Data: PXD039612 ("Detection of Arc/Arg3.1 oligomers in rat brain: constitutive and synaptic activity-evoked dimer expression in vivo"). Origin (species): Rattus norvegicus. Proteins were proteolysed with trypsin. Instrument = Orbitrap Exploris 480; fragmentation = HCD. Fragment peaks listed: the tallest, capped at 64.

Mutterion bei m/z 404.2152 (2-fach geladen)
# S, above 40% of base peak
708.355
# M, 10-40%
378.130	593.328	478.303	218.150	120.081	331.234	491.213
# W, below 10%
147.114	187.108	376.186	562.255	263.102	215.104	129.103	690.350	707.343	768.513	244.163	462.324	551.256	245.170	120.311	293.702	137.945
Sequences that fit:
1) VDDFLAK | firm
Molecular formula: C37H58N8O12
Cleavages seen: 6 of 6
Observed mass: 806.416 Da
Order taken from the database: none
Peak annotations: 120.081 = imm(F) | 129.103 = y1-18 | 147.114 = y1 | 187.108 = a2 | 215.104 = b2 | 218.150 = y2 | 263.102 = int. DF | 331.234 = y3 | 376.186 = int. DFL | 378.130 = int. DDF | 478.303 = y4 | 491.213 = int. DDFL | 593.328 = y5 | 690.350 = y6-18 | 708.355 = y6